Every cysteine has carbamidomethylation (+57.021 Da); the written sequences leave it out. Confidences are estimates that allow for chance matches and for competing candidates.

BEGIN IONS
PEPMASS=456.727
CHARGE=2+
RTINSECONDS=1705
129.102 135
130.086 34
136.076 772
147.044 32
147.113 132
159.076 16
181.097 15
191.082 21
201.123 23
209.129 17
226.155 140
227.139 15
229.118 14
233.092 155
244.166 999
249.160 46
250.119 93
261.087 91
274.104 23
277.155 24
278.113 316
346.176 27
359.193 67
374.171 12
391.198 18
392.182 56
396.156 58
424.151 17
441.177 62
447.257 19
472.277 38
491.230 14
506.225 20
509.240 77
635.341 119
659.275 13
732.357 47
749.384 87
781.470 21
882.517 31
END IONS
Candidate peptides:
* YNYIDPK (near certain)
Modifications: none
Formula: C43H61N9O13
Calculated monoisotopic mass: 911.4389 Da
Bonds covered: 6 of 6
Protein match: Phosphoribosylformylglycinamidine synthase subunit PurL (purL, A0AA86AMW5)
Location: 464-470
Residues whose order the peaks leave open: none
Fragment matches:
147.113,y1
244.166,y2
359.193,y3
472.277,y4
635.341,y5
749.384,y6
278.113,b2
441.177,b3
129.102,y1-H2O
130.086,y1-NH3
226.155,y2-H2O
227.139,y2-NH3
732.357,y6-NH3
261.087,b2-NH3
424.151,b3-NH3
250.119,a2
201.123,internal-ID-CO
229.118,internal-ID
249.160,internal-YI-CO
277.155,internal-YI
391.198,internal-NYI
392.182,internal-YID
506.225,internal-NYID
136.076,imm(Y)

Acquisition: The study covers Sulfurospirillum multivorans and Sulfurospirillum cavolei NBRC 109482. Recorded for this sample: material: cells; extract: crude extract, short SDS gel cleanup. The digesting enzyme was trypsin. How were the spectra acquired? On Orbitrap Fusion, using HCD.